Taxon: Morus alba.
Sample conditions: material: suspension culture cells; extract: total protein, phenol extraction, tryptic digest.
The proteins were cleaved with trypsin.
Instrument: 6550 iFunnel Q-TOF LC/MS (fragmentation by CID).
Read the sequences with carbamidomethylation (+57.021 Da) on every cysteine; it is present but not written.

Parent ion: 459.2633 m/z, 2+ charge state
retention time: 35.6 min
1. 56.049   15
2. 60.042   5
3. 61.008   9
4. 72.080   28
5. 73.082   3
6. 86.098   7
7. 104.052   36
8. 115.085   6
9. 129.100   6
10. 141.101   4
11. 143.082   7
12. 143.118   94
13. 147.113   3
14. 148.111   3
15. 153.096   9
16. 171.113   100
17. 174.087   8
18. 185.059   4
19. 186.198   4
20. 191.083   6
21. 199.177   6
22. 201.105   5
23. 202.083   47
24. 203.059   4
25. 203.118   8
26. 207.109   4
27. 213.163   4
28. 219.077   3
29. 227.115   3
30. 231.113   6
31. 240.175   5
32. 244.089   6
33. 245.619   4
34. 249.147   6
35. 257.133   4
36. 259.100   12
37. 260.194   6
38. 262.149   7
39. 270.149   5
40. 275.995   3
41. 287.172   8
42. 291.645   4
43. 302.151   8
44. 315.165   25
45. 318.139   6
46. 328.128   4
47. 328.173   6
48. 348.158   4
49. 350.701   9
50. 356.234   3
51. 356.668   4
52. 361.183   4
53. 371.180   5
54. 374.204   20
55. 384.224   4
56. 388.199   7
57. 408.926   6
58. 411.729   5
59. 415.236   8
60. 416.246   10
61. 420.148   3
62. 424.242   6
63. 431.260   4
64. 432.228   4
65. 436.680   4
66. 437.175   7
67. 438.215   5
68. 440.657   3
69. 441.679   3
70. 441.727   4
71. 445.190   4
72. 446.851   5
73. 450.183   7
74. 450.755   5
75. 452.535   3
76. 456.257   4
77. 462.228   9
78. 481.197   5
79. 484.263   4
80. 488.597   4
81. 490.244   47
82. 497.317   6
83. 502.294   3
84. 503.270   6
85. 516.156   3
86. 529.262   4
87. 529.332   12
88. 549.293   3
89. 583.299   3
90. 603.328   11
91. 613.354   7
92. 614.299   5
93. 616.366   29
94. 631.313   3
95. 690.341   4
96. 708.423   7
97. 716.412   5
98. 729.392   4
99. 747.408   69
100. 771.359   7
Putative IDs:
- AVMSLPATK: probable
Theoretical neutral mass: 916.5052 Da; Precursor error: +7.5 ppm; Bond coverage: 5 of 8; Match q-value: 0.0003; Protein: chorismate synthase (L484_013413, W9RAG6)
Fragment ions: 72.080 -> imm(V); 73.082 -> imm(V) M+1; 86.098 -> imm(L/I); 104.052 -> imm(M); 129.100 -> y(1)-H2O; 143.118 -> a(2); 147.113 -> y(1); 171.113 -> b(2); 191.083 -> internal MS-CO; 219.077 -> internal MS; 231.113 -> internal VM; 302.151 -> b(3); 371.180 -> b(4)-H2O; 374.204 -> y(7)++; 415.236 -> y(8)-NH3++; 416.246 -> y(4); 450.755 -> precursor-NH3++; 484.263 -> b(5)-H2O; 529.332 -> y(5); 616.366 -> y(6); 729.392 -> y(7)-H2O; 747.408 -> y(7)